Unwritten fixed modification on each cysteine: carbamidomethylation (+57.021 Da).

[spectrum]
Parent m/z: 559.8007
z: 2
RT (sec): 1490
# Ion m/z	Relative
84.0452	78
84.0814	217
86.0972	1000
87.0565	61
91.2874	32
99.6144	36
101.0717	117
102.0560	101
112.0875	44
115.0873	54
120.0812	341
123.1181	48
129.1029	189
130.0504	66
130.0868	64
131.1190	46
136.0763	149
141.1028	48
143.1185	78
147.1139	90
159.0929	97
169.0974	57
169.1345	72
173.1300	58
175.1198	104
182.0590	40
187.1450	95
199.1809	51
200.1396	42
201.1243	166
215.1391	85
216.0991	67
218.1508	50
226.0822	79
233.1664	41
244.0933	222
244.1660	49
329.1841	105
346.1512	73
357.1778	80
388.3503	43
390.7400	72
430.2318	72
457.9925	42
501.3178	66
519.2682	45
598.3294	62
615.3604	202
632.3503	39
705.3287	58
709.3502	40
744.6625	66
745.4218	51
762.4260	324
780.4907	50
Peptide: [+27.9949]-TNLFNTRPK (0.70); else T[+27.9949]NLFNTRPK (0.20)
From protein: 40S ribosomal protein S29, putative (BN1205_102430, A0A0F7UYM7)
Position in protein: 2-10
Species: Toxoplasma gondii
Precursor neutral mass: 1117.587 Da
Fragment ions, assuming the first:
86.0972 → imm. L/I
120.0812 → imm. F
762.4260 → y6
244.0933 → b2
84.0814 → imm. K-NH3
615.3604 → y5
129.1029 → y1-H2O
329.1841 → a3
102.0560 → a1
147.1139 → y1
357.1778 → b3
226.0822 → b2-H2O
216.0991 → a2
501.3178 → y4
130.0504 → b1
130.0868 → y1-NH3
598.3294 → y5-NH3
87.0565 → imm. N
244.1660 → y2
519.2682 → int FNTR
112.0875 → imm. R-NH3

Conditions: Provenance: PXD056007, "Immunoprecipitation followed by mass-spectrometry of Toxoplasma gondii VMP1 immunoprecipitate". The material is from Toxoplasma gondii RH. Recorded for this sample: strain: RH TIR1; material: tachyzoites grown in human foreskin fibroblasts; genotype: parental (RHTIR1); treatment: no auxin (IAA); time: 48 h post-infection; extract: anti-HA immunoprecipitate. The digest was prepared with trypsin. Spectra were recorded on Q Exactive HF using HCD fragmentation.